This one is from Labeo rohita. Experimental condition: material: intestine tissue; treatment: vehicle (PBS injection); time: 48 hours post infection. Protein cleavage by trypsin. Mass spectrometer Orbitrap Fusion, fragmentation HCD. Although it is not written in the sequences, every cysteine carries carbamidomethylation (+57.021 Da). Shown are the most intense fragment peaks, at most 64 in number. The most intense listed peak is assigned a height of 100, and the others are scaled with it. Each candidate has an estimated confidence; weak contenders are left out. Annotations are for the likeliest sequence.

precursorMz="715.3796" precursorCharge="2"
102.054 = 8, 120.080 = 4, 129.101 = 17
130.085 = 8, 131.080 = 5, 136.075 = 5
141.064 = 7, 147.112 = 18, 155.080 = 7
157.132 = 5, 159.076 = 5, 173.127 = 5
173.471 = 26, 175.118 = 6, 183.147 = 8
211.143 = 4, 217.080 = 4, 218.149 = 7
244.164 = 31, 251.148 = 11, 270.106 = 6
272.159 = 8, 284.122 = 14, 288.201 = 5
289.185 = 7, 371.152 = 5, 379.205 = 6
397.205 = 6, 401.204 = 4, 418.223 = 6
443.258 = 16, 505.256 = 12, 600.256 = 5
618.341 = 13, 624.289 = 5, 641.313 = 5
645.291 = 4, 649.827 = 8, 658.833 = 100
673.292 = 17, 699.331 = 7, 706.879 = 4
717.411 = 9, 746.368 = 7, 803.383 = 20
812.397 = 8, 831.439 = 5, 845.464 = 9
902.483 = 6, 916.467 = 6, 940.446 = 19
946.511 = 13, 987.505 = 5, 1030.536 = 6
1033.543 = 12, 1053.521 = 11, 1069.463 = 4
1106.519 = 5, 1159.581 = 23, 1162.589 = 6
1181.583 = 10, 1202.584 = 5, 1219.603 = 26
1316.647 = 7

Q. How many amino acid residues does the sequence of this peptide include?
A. Residues: 14.

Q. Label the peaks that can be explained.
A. y1 (147.112), y2 (218.149), y3 (289.185), y4 (418.223), y5 (505.256), y6 (618.341), y7 (717.411), y8 (845.464), y9 (946.511), y10 (1033.543), y11 (1162.589), y12 (1219.603), y13 (1316.647), y13²⁺ (658.833), b2 (211.143), b4 (397.205), b8 (812.397), y1-H2O (129.101), y1-NH3 (130.085), y3-NH3 (272.159), y4-NH3 (401.204), y12-NH3 (1202.584), y13-H2O²⁺ (649.827), a2 (183.147), internal PG (155.080), internal ES (217.080), internal PGE (284.122), internal PGES (371.152), internal PGESTQ (600.256), imm E (102.054)

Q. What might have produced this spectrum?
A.
  IPGESTQVLSEAAK (near certain)

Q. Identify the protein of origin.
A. omega-amidase (ROHU_011682, A0A498LLS5), residues 62 to 75.